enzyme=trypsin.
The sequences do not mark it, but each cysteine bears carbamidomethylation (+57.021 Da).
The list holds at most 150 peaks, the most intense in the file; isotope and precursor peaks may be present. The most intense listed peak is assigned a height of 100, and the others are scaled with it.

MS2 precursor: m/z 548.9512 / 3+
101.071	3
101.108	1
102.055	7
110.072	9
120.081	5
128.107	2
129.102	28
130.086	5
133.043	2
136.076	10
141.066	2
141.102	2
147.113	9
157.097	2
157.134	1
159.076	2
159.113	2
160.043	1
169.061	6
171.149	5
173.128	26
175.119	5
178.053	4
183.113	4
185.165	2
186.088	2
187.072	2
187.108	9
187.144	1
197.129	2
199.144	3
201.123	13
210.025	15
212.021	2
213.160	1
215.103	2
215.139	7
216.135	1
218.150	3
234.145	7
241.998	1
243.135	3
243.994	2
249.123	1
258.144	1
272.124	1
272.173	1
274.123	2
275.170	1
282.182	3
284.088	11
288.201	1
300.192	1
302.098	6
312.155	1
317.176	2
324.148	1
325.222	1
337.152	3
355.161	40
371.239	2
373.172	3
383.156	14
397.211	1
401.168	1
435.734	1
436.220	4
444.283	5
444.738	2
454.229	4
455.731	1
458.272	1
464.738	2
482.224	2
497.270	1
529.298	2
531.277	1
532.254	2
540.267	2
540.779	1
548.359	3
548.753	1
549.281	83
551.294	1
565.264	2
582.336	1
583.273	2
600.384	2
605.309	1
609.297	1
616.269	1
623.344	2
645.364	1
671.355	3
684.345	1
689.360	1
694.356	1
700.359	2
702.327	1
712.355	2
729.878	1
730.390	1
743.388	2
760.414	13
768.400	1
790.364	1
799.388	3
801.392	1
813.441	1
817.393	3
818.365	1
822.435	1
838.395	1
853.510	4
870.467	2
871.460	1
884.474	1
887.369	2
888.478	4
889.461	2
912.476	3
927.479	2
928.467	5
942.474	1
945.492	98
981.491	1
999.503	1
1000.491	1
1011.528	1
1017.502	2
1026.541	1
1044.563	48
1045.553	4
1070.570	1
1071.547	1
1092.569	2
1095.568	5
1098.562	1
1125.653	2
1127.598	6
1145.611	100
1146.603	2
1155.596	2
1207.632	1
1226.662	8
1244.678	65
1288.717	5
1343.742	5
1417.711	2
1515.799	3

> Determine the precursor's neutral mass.
By the relation M = (m/z − 1.00728) × 3, M is 1643.832 Da.

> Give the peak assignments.
147.113  y1
234.145  y2
444.283  y4
600.384  y5
760.414  y6
888.478  y7
444.738  y7 2+
945.492  y8
1044.563  y9
1145.611  y10
1244.678  y11
1343.742  y12
1515.799  y14
187.072  b2
302.098  b3
401.168  b4
700.359  b7
129.102  y1-H2O
130.086  y1-NH3
216.135  y2-H2O
743.388  y6-NH3
870.467  y7-H2O
435.734  y7-H2O 2+
927.479  y8-H2O
928.467  y8-NH3
464.738  y8-NH3 2+
1026.541  y9-H2O
1127.598  y10-H2O
1226.662  y11-H2O
169.061  b2-H2O
284.088  b3-H2O
383.156  b4-H2O
482.224  b5-H2O
583.273  b6-H2O
102.055  a1
159.076  a2
373.172  a4
157.097  VG internal
171.149  VV-CO internal
173.128  VT-CO internal
183.113  VT-H2O internal
186.088  GQ internal
187.108  DV-CO internal
199.144  VV internal
201.123  VT internal
215.103  DV internal
258.144  TVG internal
272.124  GDV internal
282.182  VVT-H2O internal
300.192  VVT internal
101.071  Imm-Q
101.108  Imm-K
133.043  Imm-C(cam)

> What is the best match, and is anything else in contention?
EGDVVTVGQCRPLSK, probability 0.99

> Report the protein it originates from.
Ribosomal protein S17, putative (ACA1_292890, L8HL46), residues 121 to 135.

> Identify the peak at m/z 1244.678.
m/z 1244.678, ion y11, the last 11 residues (VTVGQCRPLSK), charge 1+.

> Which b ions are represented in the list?
b2, b3, b4 and b7.